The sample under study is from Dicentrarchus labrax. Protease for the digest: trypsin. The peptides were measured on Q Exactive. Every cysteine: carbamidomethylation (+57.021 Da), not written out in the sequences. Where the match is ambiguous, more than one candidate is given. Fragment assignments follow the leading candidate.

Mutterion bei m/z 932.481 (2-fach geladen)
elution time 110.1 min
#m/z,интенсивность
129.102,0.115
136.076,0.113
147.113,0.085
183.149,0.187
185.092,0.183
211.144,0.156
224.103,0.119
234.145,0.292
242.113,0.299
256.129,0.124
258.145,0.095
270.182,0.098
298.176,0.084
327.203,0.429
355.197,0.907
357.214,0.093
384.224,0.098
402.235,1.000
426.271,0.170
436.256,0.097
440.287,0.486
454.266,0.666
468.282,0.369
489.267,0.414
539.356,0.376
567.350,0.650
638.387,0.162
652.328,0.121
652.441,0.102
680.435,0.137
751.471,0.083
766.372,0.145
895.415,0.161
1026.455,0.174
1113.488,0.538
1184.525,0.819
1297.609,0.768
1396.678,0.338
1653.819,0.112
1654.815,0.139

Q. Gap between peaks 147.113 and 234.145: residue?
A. The spacing of 87.032 matches serine (S), whose residue mass is 87.032.

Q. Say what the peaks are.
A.
y1-H2O: 129.102
immonium Y: 136.076
y1: 147.113
a2: 183.149
internal PS: 185.092
b2: 211.144
internal PSG-H2O: 224.103
y2: 234.145
internal PSG: 242.113
internal SPA: 256.129
internal SGL: 258.145
a3: 270.182
b3: 298.176
a4: 327.203
b4: 355.197
internal SGLV: 357.214
y4-H2O: 384.224
y4: 402.235
a5: 440.287
internal PSGLV: 454.266
b5: 468.282
y5: 489.267
a6: 539.356
b6: 567.350
y6: 652.328
a7: 652.441
b7: 680.435
b8: 751.471
y7: 766.372
y8: 895.415
y9: 1026.455
y10: 1113.488
y11: 1184.525
y12: 1297.609
y13: 1396.678
y16: 1653.819
y16 iso1: 1654.815

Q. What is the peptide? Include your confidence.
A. {"LPSGLVIASMENYSPASK": 0.99}

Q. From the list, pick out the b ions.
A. b2, b3, b4, b5, b6, b7 and b8.

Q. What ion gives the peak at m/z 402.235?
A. m/z 402.235: y4, the last 4 residues (PASK), charge 1+.